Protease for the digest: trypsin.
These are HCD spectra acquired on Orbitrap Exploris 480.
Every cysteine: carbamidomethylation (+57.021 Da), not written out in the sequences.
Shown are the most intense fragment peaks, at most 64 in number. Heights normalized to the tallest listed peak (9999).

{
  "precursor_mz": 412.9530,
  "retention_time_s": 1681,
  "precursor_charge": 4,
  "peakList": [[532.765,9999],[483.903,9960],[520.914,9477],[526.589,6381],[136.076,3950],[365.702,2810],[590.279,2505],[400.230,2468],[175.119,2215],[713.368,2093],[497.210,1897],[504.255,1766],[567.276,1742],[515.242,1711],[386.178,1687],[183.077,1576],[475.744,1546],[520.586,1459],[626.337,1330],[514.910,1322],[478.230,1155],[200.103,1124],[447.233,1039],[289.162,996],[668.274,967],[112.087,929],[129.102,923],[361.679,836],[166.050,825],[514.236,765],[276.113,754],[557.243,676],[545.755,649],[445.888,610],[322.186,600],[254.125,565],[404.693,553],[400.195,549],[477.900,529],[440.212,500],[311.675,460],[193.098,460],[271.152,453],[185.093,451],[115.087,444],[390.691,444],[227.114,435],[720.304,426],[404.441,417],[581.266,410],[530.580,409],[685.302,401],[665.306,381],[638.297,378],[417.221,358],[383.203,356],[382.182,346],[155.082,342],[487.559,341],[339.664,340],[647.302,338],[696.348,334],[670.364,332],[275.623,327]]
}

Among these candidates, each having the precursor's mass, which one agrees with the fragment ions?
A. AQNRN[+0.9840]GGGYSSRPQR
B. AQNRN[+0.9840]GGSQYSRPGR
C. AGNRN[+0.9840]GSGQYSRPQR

Option A. Matched b and y ions stand at 13 for A, 9 for B and 5 for C.

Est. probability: 98%
Fragment matches:
  175.119 y1
  400.230 y3
  322.186 y5^2+
  365.702 y6^2+
  447.233 y7^2+
  475.744 y8^2+
  504.255 y9^2+
  532.765 y10^2+
  590.279 y11^2+
  445.888 y12^3+
  483.903 y13^3+
  526.589 y14^3+
  200.103 b2
  383.203 y3-17
  626.337 y5-17
  713.368 y6-17
  183.077 b2-17
  227.114 b4-17^2+
  665.306 b13-17^2+
  271.152 NR internal
  386.178 NRN[+0.9840] internal
  514.236 QNRN[+0.9840] internal
  112.087 Imm-R-17
  136.076 Imm-Y